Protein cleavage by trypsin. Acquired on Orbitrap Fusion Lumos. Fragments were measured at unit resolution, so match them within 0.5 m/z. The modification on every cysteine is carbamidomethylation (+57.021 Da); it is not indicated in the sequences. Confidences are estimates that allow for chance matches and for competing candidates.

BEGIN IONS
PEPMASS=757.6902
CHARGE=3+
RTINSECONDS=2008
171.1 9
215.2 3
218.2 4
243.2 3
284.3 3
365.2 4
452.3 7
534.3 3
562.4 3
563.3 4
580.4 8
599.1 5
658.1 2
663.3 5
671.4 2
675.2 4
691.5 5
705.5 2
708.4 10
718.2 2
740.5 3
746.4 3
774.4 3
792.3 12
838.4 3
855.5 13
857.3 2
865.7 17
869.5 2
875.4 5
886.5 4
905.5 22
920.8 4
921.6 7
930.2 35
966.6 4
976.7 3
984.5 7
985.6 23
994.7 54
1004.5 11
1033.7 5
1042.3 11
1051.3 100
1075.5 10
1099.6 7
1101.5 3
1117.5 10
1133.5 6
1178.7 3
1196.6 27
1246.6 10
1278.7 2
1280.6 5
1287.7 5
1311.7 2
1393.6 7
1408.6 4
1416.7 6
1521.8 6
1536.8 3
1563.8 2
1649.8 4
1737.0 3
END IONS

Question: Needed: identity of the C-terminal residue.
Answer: K, that is, lysine.

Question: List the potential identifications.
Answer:
1. AVLEEFRDDPDEFQQSFAK (confidence 99%)

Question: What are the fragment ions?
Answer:
ion	m/z
y2	218.2
y3	365.2
y4	452.3
y5	580.4
y6	708.4
y7	855.5
y8	984.5
y9	1099.6
y10	1196.6
y10^2+	599.1
y11	1311.7
y13^2+	792.3
y14^2+	865.7
y15^2+	930.2
y16^2+	994.7
y17^2+	1051.3
b2	171.1
b3	284.3
b9	1075.5
b11	1287.7
b12	1416.7
b13	1563.8
y5-H2O	562.4
y5-NH3	563.3
y6-NH3	691.5
y8-H2O	966.6
y10-H2O	1178.7
y12-H2O	1408.6
y16-H2O^2+	985.6
y17-H2O^2+	1042.3
b6-H2O	671.4

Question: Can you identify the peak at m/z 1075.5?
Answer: Ion: b9. m/z: 1075.5. Corresponds to the first 9 residues (AVLEEFRDD), charge 1+.

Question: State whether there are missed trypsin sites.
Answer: Missed cleavages: 1; C-terminal to R7.